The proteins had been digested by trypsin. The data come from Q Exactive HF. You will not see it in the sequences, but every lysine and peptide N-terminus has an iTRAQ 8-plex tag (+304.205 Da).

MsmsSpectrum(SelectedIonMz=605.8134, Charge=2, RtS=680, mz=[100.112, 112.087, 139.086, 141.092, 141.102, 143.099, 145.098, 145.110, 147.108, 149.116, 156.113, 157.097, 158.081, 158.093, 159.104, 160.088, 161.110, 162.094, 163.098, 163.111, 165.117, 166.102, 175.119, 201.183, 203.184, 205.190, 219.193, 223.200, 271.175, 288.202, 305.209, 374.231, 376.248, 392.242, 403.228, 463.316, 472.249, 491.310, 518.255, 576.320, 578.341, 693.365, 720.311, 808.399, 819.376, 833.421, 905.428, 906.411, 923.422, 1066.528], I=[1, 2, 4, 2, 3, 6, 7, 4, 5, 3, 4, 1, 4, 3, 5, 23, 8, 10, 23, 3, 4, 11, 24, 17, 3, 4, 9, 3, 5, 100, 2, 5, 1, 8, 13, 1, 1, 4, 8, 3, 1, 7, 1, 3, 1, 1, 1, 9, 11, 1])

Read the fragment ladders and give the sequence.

The precursor at m/z 605.8134 with charge 2+ has a neutral mass of 1209.612 Da.

y-ion ladder, read starting at the C-terminus, from H2O plus a proton (19.018):
y1 175.119: +156.101 = R
y2 288.202: +113.083 = L/I
y3 403.228: +115.026 = D
y4 518.255: +115.027 = D
y(n) 819.376: +301.121 = a gap that fits D + W (order open)
Difference between MH+ and the last y ion: 391.24 = S with the terminal +304.21

b-ion series, N-terminus onward, starting at 1.007 (a proton):
b1 392.242: +391.235 = S with the terminal +304.21
b(n) 693.365: +301.123 = a gap that fits D + W (order open)
b(n) 808.399: +115.034 = D
b(n) 923.422: +115.023 = D
What remains between the final b ion and the whole peptide (MH+, less water)? 269.19 = a gap that fits L/I + R (order open)

Reading, N- to C-terminus: S[301.123]DDLR (unresolved stretches are given as masses). I and L are not distinguished.

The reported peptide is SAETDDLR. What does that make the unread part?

301.123 = AET (calculated 301.127)
Total: 1209.614 Da calculated, 1209.612 Da from the precursor.

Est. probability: 0.99
Fragment matches: 112.087 imm. R-NH3, 158.093 y1-NH3, 175.119 y1, 271.175 y2-NH3, 288.202 y2, 305.209 tag ion, 392.242 b1, 403.228 y3, 518.255 y4, 693.365 b4, 808.399 b5, 819.376 y7, 923.422 b6